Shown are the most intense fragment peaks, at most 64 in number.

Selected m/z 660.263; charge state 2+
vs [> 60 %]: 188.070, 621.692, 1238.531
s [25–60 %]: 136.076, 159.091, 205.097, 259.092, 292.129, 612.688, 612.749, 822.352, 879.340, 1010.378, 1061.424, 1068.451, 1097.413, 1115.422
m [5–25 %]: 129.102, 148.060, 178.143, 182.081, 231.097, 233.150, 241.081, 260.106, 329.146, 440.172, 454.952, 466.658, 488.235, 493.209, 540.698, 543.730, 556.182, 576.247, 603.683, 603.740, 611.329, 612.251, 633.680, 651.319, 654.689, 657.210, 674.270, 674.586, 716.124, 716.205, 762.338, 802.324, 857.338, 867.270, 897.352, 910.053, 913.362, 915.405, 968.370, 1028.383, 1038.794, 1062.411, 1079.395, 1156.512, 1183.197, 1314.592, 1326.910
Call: EEMQQHNMSW [99%]
PTMs: none | Calculated mass: 1318.5071 Da | Bonds covered: 6 of 9 | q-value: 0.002 | Protein: E3 ubiquitin-protein ligase ARIH1 (ARIH1, Q9Y4X5) | Species: Homo sapiens | Residues whose order the peaks leave open: M3-Q4, H6-N7
Peak identities: 205.097: y1, 292.129: y2, 674.270: y5, 802.324: y6, 1061.424: y8, 259.092: b2, 897.352: b7, 1028.383: b8, 1115.422: b9, 913.362: y7-NH3, 241.081: b2-H2O, 879.340: b7-H2O, 440.172: b7-H2O(2+), 1010.378: b8-H2O, 1097.413: b9-H2O, 231.097: a2, 159.091: Imm-W

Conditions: The sample was taken from Homo sapiens. These are peptides measured without any protease digest. For these measurements the instrument was Orbitrap Fusion Lumos.